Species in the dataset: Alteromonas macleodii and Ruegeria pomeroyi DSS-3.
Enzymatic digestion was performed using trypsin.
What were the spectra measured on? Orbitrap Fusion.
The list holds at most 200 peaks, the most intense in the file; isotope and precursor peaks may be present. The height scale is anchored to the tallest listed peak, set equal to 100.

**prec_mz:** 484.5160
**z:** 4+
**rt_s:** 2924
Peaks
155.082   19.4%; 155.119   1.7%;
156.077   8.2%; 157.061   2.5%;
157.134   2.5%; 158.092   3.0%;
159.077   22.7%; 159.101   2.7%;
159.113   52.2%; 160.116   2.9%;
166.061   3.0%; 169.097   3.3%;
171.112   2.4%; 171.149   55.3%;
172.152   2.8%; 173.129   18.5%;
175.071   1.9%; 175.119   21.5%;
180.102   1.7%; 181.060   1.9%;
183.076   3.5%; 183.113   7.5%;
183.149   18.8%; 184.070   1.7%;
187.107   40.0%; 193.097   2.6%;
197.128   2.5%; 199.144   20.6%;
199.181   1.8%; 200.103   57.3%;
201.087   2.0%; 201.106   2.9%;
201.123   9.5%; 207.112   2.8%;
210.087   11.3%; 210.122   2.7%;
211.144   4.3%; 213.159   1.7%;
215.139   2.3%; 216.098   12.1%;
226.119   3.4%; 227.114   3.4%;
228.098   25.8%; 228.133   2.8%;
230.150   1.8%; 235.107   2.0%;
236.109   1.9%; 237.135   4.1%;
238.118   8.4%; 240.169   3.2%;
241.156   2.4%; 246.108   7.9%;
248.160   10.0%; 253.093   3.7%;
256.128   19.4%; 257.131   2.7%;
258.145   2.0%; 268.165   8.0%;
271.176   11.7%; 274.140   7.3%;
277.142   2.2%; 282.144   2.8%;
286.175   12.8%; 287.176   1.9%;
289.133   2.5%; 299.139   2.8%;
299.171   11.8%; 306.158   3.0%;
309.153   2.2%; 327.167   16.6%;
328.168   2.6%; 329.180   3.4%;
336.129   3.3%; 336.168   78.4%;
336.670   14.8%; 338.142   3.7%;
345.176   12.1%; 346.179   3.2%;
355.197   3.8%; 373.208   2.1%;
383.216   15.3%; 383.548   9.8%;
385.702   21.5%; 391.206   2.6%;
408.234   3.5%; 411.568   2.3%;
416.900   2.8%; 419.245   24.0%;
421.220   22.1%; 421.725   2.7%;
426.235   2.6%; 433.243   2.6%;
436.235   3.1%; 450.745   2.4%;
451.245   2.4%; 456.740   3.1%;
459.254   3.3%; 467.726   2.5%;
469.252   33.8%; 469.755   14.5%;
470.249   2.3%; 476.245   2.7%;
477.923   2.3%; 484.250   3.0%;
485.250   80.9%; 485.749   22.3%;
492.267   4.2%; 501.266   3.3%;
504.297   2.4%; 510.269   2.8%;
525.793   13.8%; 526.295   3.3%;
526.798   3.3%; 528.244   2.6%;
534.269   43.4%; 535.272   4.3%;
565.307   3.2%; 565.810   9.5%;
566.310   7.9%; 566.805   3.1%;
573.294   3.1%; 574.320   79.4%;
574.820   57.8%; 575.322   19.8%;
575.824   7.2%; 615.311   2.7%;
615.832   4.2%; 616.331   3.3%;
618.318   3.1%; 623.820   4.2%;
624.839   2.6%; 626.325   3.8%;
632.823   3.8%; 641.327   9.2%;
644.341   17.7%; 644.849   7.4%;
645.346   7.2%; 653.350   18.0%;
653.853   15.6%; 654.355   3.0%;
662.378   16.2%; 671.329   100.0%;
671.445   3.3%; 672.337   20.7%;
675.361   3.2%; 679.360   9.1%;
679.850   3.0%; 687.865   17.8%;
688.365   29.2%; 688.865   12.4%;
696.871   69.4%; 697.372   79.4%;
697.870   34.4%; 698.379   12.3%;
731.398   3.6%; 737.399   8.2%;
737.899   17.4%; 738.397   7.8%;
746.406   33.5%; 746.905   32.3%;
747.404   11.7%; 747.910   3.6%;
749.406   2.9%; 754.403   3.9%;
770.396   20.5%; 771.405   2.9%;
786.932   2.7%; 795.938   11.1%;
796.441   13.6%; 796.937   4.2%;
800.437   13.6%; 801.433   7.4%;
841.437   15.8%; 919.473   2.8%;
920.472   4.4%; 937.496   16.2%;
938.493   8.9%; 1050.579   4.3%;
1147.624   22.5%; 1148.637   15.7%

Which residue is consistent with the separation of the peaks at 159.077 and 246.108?
Here the gap is 87.031, a match for serine (S) with its residue mass of 87.032.

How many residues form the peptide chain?
19 residues in total.

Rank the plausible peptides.
ASSVVVSGTPIHRPNGQTK - confident

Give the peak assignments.
159.077 b2 | 180.102 y3-NH3++ | 228.098 b3-H2O | 230.150 y2-H2O | 238.118 int. GTP-H2O | 246.108 b3 | 248.160 y2 | 256.128 int. GTP | 257.131 int. GTP isotope | 268.165 int. SVV-H2O | 274.140 int. SSV | 286.175 int. SVV | 287.176 int. SVV isotope | 327.167 b4-H2O | 328.168 b4-H2O isotope | 345.176 b4 | 346.179 b4 isotope | 373.208 int. SSVV | 383.216 y10+++ | 383.548 y10+++ isotope | 416.900 y11+++ | 426.235 b5-H2O | 433.243 y4 | 469.252 y8++ | 469.755 y8++ isotope | 525.793 y9++ | 526.295 y9++ isotope | 526.798 y9++ 2nd isotope | 565.810 y10-NH3++ | 566.310 y10-NH3++ isotope | 574.320 y10++ | 574.820 y10++ isotope | 575.322 y10++ 2nd isotope | 575.824 y10++ 3rd isotope | 615.832 y11-H2O++ | 616.331 y11-H2O++ isotope | 624.839 y11++ | 626.325 y6-H2O | 644.341 y6 | 645.346 y6 isotope | 653.350 y12++ | 653.853 y12++ isotope | 654.355 y12++ 2nd isotope | 687.865 y13-H2O++ | 688.365 y13-H2O++ isotope | 688.865 y13-H2O++ 2nd isotope | 696.871 y13++ | 697.372 y13++ isotope | 697.870 y13++ 2nd isotope | 737.399 y14-H2O++ | 746.406 y14++ | 746.905 y14++ isotope | 747.404 y14++ 2nd isotope | 747.910 y14++ 3rd isotope | 786.932 y15-H2O++ | 795.938 y15++ | 796.441 y15++ isotope | 796.937 y15++ 2nd isotope | 800.437 y7 | 920.472 y8-NH3 | 937.496 y8 | 938.493 y8 isotope | 1050.579 y9 | 1147.624 y10
Likely co-fragmented peptide: GAAVHDLMR, charge 2, m/z 485.25; its peaks: 175.119 y1 | 200.103 b3 | 299.171 b4 | 306.158 y2 | 419.245 y3 | 534.269 y4 | 671.329 y5 | 770.396 y6 | 841.437 y7